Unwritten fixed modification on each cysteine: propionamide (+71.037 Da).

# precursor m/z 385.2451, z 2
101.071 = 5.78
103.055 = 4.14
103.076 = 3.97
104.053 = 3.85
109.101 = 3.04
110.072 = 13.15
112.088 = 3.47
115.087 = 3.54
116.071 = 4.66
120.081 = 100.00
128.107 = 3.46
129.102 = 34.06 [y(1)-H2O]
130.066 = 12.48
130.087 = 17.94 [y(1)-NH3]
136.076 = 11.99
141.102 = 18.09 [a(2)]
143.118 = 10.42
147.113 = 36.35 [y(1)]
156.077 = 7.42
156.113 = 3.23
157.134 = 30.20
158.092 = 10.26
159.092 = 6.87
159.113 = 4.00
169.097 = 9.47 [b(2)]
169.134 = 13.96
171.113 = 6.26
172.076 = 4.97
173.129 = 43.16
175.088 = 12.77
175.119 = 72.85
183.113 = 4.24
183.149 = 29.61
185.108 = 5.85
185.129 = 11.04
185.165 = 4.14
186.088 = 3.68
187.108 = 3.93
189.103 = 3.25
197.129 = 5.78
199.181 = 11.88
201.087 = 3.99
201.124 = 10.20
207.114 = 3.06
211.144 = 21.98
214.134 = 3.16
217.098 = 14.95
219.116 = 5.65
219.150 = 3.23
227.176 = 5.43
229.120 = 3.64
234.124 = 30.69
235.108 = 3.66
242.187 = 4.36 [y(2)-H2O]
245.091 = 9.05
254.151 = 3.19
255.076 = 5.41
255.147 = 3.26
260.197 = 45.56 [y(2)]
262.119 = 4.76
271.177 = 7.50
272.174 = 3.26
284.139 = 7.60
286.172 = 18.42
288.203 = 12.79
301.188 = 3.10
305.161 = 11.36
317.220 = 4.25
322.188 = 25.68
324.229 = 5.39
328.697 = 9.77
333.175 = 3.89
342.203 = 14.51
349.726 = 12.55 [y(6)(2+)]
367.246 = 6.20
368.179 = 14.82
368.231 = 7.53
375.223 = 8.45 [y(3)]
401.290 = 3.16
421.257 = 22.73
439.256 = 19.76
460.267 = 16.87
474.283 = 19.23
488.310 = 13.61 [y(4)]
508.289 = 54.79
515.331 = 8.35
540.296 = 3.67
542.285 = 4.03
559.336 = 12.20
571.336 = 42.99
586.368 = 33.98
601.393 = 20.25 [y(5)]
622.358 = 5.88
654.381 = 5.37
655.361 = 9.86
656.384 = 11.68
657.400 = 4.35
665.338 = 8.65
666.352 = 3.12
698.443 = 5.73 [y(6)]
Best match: APLLDLK (prob. 45%); APLIDLK (prob. 45%)
Mass alone cannot separate the I and L versions.

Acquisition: Digestion was done with trypsin. MS/MS acquired on Q Exactive.